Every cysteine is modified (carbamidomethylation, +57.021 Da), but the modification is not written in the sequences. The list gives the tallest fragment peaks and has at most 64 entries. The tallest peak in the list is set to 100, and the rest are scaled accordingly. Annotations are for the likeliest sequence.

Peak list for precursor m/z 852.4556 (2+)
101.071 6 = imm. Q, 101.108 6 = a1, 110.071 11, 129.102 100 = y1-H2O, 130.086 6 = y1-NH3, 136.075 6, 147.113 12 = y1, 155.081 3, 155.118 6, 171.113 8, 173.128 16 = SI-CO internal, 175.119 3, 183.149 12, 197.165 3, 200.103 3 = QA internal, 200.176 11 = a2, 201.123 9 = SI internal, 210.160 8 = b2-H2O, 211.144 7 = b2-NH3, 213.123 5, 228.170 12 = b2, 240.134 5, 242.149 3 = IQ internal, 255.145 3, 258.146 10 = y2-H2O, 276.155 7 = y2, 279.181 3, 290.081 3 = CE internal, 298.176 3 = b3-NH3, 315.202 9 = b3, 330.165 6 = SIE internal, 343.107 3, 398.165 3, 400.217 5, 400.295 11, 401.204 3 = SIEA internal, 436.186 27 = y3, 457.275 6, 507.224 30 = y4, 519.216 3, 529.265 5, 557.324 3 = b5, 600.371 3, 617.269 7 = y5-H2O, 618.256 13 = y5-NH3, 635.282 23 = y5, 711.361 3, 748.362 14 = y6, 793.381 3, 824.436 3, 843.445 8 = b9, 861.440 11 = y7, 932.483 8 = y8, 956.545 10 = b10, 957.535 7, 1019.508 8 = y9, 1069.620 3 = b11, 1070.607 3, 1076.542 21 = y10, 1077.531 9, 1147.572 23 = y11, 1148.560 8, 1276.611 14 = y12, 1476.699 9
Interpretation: KVSIEAGSALIQACEK
Match probability: 99%
Chemical formula: C72H126N20O25S | Share of listed intensity explained: 75% | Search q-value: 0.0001 | Protein: NADH-ubiquinone oxidoreductase 78 kDa subunit, mitochondrial (nuo78, P24918) | Location: 44-59 | Species: Neurospora crassa | Precursor neutral mass: 1702.897 Da | Order not shown by the fragments: K1-V2

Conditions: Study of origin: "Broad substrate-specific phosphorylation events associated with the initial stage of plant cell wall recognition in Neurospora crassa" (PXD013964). The origin of the sample is Neurospora crassa. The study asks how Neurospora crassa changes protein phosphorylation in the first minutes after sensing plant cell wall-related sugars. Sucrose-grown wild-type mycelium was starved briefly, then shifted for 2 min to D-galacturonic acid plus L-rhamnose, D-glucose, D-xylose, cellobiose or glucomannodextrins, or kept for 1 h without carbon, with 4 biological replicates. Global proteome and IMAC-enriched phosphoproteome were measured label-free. Sample conditions: strain: FGSC 2489; genotype: wild type; medium: Vogel's salts, pre-grown on 2% sucrose; treatment: glucomannodextrins; dose: 2 mM; time: 2 minute. The protease used was trypsin. Instrument: Q Exactive.